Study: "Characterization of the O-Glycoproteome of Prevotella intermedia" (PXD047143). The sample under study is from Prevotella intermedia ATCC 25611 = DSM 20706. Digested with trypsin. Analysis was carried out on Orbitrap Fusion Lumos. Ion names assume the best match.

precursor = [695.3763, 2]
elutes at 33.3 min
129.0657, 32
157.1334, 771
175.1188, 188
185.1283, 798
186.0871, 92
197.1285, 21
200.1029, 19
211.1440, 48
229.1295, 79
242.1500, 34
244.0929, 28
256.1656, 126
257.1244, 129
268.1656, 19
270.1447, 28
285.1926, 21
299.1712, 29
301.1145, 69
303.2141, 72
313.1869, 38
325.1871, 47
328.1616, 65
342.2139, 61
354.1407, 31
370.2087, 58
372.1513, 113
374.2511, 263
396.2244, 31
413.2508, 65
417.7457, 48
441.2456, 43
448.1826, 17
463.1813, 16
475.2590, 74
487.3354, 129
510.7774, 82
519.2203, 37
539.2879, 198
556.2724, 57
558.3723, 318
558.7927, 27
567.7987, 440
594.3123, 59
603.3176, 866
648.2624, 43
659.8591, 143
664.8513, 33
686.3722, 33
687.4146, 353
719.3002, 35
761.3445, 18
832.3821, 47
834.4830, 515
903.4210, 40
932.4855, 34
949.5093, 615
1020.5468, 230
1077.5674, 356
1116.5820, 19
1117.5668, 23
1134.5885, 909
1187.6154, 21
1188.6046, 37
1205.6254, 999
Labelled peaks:
- 175.1188: y1
- 303.2141: y2
- 374.2511: y3
- 487.3354: y4
- 558.3723: y5
- 687.4146: y6
- 834.4830: y7
- 417.7457: y7²⁺
- 949.5093: y8
- 475.2590: y8²⁺
- 1020.5468: y9
- 510.7774: y9²⁺
- 1077.5674: y10
- 539.2879: y10²⁺
- 1134.5885: y11
- 567.7987: y11²⁺
- 1205.6254: y12
- 603.3176: y12²⁺
- 659.8591: y13²⁺
- 185.1283: b2
- 256.1656: b3
- 313.1869: b4
- 370.2087: b5
- 441.2456: b6
- 556.2724: b7
- 832.3821: b9
- 903.4210: b10
- 932.4855: y8-NH3
- 1116.5820: y11-H2O
- 1117.5668: y11-NH3
- 558.7927: y11-H2O²⁺
- 1187.6154: y12-H2O
- 1188.6046: y12-NH3
- 594.3123: y12-H2O²⁺
- 157.1334: a2
- 285.1926: a4
- 342.2139: a5
- 413.2508: a6
- 686.3722: parent-H2O²⁺
- 129.0657: int AG
- 186.0871: int AGG
- 242.1500: int LAG
- 244.0929: int GAD
- 257.1244: int AGGA
- 299.1712: int LAGG
- 301.1145: int GGAD
- 463.1813: int ADFE
Proposed peptide: ALAGGADFEAIAKR
Probability: 99%
Runners-up: none
Elemental formula: C61H100N18O19
Calculated monoisotopic mass: 1388.7412 Da
Backbone bonds with an ion: 13 of 13
Measured neutral mass: 1388.738 Da
Order not shown by the fragments: none